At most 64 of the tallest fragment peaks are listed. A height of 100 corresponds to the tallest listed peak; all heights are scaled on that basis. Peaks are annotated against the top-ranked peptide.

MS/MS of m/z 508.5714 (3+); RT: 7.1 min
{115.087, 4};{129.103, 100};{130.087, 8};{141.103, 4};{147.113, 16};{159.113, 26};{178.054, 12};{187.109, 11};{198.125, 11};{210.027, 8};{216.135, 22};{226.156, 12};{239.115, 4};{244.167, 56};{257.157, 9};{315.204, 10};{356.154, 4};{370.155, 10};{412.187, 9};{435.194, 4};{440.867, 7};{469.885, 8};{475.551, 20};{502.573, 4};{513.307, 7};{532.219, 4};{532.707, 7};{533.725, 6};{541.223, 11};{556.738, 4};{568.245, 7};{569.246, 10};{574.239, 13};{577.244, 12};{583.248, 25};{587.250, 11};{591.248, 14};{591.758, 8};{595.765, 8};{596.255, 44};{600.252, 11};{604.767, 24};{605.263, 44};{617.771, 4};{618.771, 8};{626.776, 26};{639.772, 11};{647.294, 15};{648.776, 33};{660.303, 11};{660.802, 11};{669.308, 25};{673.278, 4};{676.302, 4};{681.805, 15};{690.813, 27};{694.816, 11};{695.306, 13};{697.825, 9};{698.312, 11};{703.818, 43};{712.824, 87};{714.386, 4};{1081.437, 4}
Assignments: y(1) +K = 147.113, y(2) +P = 244.167, y(5) +PTA = 513.307, y(5)++ = 257.157, y(8) +SGG = 714.386, y(11)++ +EE[+37.9469]A = 541.223, y(13)++ +KQ = 669.308, y(14)++ +S = 712.824, y(14)+++ = 475.551, b(2) +VS = 187.109, b(3) +K = 315.204, b(6)++ +QEE[+37.9469] = 370.155, b(12)++ = 605.263, y(1)-H2O = 129.103, y(1)-NH3 = 130.087, y(2)-H2O = 226.156, y(11)-H2O++ = 532.219, y(13)-H2O++ = 660.303, y(13)-NH3++ = 660.802, y(14)-H2O++ = 703.818, b(12)-H2O++ = 596.255, a(2) = 159.113, precursor-H2O+++ = 502.573, internal-SK-H2O = 198.125, internal-SK = 216.135
Best match: VSKQEEASGGPTAPK plus a calcium ion in place of two protons (+37.947 Da), site not determined
Est. probability: 0.90
Protein: Vasodilator-stimulated phosphoprotein (VASP, P50552); Position in protein: 238-252; Taxon: Homo sapiens; Measured neutral mass: 1522.692 Da

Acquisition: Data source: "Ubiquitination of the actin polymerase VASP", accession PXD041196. The sample was taken from Homo sapiens. The study maps ubiquitination sites on the actin polymerase VASP. Myc-tagged human VASP was expressed in HEK293 cells treated with the proteasome inhibitor MG-132, immunoprecipitated, gel-purified and digested with ArgC or trypsin to identify ubiquitinated lysines. The enzyme used for digestion was trypsin. Which instrument and fragmentation? Q Exactive HF and HCD.